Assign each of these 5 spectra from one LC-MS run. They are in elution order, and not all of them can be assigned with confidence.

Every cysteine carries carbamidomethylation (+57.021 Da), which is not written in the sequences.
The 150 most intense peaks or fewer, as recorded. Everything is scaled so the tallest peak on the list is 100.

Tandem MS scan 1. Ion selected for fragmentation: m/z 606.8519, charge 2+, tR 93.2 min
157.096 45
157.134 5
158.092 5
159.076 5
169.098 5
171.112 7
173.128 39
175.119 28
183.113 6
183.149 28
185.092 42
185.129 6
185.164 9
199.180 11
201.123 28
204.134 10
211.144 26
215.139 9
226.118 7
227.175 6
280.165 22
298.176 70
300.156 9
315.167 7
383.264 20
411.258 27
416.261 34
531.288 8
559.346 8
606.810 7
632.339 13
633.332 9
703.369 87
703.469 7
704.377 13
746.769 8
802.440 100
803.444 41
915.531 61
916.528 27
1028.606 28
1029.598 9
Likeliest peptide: AP[Oxidation]ILVATDVAAR (70%)
Identified fragments:
157.096: a(2)
158.092: y(1)-NH3
171.112: int. VA
175.119: y(1)
185.092: b(2)
199.180: int. IL-CO
227.175: int. IL
280.165: b(3)-H2O
298.176: b(3)
383.264: a(4)
411.258: b(4)
416.261: y(4)
531.288: y(5)
632.339: y(6)
703.369: y(7)
704.377: y(7) 13C
802.440: y(8)
803.444: y(8) 13C
915.531: y(9)
916.528: y(9) 13C
1028.606: y(10)

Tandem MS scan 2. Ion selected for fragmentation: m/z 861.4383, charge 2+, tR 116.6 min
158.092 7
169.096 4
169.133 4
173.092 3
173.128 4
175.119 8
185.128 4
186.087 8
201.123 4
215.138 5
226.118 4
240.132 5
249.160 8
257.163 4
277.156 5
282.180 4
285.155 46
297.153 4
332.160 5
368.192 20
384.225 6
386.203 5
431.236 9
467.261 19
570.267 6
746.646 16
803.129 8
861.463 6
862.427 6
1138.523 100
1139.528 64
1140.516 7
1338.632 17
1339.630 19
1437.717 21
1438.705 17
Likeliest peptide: NAVVTVPAYFND[Methyl]NQR (35%)
Identified fragments:
158.092: a(2)
169.096: int. PA
173.128: int. VT-CO
175.119: y(1)
186.087: b(2)
201.123: int. VT
257.163: a(3)
285.155: b(3)
332.160: int. PAY
384.225: b(4)
467.261: b(5)-H2O
1138.523: y(9)
1139.528: y(9) 13C
1338.632: y(11)
1339.630: y(11) 13C
1437.717: y(12)

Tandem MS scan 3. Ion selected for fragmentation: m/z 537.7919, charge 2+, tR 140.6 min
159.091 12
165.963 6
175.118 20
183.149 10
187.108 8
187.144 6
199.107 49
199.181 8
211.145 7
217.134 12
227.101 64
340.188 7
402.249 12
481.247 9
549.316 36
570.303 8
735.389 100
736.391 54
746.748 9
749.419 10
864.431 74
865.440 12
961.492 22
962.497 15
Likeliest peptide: no confident match

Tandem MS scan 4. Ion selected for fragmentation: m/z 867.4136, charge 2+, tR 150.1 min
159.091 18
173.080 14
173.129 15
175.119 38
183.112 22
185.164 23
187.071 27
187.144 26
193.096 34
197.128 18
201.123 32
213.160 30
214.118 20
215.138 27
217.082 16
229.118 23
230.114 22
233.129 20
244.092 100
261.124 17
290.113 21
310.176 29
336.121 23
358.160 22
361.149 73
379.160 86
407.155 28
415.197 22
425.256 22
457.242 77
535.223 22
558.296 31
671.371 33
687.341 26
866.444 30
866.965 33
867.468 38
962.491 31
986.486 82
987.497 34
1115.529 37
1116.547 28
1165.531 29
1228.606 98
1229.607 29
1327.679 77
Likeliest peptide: no peptide assigned

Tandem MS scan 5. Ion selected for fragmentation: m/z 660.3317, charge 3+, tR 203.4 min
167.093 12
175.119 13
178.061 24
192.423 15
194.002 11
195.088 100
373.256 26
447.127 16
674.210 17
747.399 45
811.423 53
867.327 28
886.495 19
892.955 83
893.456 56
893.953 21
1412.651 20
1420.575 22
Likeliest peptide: GHYTEGAELIDAVLDVVR and a sodium ion in place of a proton (+21.982 Da), position not fixed by the fragments (40%)
Identified fragments:
167.093: a(2)
175.119: y(1)
195.088: b(2)
373.256: y(3)
811.423: y(15)²⁺
867.327: b(8)
886.495: y(8)
892.955: y(16)²⁺
893.456: y(16)²⁺ 13C
893.953: y(16)²⁺ 13C2

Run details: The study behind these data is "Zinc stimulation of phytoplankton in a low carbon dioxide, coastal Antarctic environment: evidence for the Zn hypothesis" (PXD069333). Shipboard incubation experiments with natural coastal Antarctic phytoplankton communities tested whether zinc, iron and vitamin B12 limit growth. Seawater was amended with iron, zinc, B12, combinations, or the iron chelator desferrioxamine B, and the biomass was analysed by metaproteomics to detect zinc and iron stress proteins. Peptides were produced with trypsin as the protease. The experiment used Orbitrap Fusion as its mass spectrometer.